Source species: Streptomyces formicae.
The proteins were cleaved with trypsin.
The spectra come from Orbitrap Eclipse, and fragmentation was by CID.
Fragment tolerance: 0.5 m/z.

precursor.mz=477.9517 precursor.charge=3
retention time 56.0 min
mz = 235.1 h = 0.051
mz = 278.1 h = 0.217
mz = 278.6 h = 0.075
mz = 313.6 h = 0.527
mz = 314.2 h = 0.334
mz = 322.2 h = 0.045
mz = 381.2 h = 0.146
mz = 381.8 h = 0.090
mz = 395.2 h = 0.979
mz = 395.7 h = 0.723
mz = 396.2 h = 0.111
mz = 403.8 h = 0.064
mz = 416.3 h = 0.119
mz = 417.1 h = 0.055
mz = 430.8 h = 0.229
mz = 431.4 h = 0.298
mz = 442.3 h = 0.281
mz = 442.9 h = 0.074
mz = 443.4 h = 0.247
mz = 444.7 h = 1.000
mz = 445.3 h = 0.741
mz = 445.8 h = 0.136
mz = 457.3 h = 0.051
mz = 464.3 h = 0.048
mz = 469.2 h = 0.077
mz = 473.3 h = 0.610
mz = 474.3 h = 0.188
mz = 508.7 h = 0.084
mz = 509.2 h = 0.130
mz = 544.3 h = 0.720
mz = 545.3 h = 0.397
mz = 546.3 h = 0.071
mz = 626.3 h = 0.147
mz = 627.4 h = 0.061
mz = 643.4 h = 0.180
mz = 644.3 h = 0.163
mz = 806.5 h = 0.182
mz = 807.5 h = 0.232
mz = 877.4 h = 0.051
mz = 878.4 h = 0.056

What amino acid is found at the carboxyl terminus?
Arginine, R.

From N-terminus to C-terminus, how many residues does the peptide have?
11 residues long.

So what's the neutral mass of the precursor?
1430.833 Da [(m/z − 1.00728) × 3].

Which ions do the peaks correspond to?
416.3 → y4
473.3 → y5
544.3 → y6
643.4 → y7
322.2 → y7^2+
806.5 → y8
403.8 → y8^2+
877.4 → y9
442.3 → b1
278.1 → b2^2+
395.2 → b4^2+
444.7 → b5^2+
509.2 → b7^2+
626.3 → b3 or y7-NH3
474.3 → y5 isotope

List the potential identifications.
[TMTpro]-HIAYVAGGALR [0.99]